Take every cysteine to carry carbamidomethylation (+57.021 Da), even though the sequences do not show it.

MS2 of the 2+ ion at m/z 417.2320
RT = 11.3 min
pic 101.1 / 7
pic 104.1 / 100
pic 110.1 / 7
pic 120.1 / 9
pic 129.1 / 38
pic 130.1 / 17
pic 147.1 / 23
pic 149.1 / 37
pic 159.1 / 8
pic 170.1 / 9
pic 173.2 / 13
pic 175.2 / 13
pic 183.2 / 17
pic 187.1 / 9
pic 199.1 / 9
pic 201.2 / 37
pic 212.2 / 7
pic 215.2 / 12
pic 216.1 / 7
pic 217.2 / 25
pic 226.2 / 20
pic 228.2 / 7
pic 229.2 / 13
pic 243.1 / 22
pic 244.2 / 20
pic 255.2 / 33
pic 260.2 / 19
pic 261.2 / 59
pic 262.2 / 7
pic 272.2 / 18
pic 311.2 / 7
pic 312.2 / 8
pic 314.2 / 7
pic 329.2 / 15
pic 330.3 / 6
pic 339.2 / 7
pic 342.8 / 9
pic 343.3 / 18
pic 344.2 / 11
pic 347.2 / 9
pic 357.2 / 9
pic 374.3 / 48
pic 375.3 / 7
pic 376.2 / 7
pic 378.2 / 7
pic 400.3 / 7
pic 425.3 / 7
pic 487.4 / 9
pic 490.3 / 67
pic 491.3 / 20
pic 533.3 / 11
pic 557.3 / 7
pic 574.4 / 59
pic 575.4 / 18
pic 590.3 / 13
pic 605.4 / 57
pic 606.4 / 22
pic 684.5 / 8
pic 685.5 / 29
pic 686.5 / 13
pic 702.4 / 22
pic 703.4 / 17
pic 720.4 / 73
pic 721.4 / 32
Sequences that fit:
1. MQSILNK	confident, 99%
Chemical formula: C35H64N10O11S | Share of listed intensity explained: 32% | Cleavages seen: 6 of 6 | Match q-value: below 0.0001
Peak annotations: 129.1: y1-H2O, 147.1: y1, 243.1: b2-NH3 or y2-H2O, 260.2: b2, 261.2: y2, 329.2: b3-H2O, 347.2: b3, 357.2: y3-NH3, 374.3: y3, 375.3: y3 13C, 487.4: y4, 557.3: y5-NH3, 574.4: y5, 575.4: y5 13C, 684.5: y6-H2O, 685.5: y6-NH3, 686.5: y6-NH3 13C, 702.4: y6

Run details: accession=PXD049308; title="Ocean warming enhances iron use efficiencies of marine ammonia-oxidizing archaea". The biological material was derived from Nitrosopumilus maritimus SCM1. The study asks how growth temperature and iron availability interact to shape iron requirements and iron use efficiency in the marine ammonia-oxidizing archaeon Nitrosopumilus maritimus SCM1. Cultures were grown at 23, 27 and 32 °C under low-iron (250 nM) and high-iron (1.25 µM) conditions, and whole-cell proteomes were compared. The sample: strain: SCM1; material: whole cells; medium: trace metal clean medium with 1 mM ammonia. Proteolysis was carried out with trypsin. Acquisition was done on Orbitrap Fusion. Fragment m/z values are accurate only to about 0.5.